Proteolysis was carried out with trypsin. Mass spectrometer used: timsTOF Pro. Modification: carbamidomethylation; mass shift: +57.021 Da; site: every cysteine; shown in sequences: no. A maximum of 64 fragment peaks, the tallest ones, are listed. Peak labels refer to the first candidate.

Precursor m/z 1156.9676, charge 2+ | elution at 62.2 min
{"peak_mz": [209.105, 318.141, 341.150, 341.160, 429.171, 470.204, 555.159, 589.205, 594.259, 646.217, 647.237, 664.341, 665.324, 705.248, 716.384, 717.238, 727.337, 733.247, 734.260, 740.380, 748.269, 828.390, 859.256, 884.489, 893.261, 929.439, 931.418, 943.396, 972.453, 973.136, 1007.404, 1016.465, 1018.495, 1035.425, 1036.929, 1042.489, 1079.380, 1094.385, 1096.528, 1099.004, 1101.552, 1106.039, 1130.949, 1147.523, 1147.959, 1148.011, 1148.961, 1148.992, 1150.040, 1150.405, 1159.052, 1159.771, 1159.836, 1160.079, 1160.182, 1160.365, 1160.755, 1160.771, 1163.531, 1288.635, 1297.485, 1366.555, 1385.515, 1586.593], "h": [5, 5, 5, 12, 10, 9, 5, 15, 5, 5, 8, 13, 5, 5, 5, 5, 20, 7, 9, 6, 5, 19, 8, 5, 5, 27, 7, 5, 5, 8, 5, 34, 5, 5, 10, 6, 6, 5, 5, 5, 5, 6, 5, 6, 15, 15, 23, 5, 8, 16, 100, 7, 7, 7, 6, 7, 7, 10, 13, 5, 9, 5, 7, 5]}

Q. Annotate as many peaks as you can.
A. 341.160 = y3 +GQH | 470.204 = y4 +E | 727.337 = y7 +GSL | 828.390 = y8 +T | 929.439 = y9 +T | 1016.465 = y10 +S | 1163.531 = y11 +F | 1035.425 = y19 2+ | 429.171 = b4 | 589.205 = b5 +C | 646.217 = b6 +G | 733.247 = b7 +S | 1079.380 = b9 +CW | 1150.405 = b10 +A | 1297.485 = b11 +F | 1586.593 = b14 +STT | 1147.959 = p-H2O 2+

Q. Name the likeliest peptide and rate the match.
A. DQGQCGSCWAFSTTGSLEGQH
Assignment confidence: confident, 99%

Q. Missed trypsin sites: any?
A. Count: 0.

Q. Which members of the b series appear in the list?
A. b4, b5, b6, b7, b9, b10, b11 and b14.

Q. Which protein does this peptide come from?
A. Uncharacterized protein (EDS130_LOCUS24500, A0A814V2S6, Adineta ricciae), residues 135 to 155; number of other genes with the same peptide: 9.

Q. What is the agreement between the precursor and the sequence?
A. That is an error of -0.7 ppm, since the calculated m/z is 1156.9684.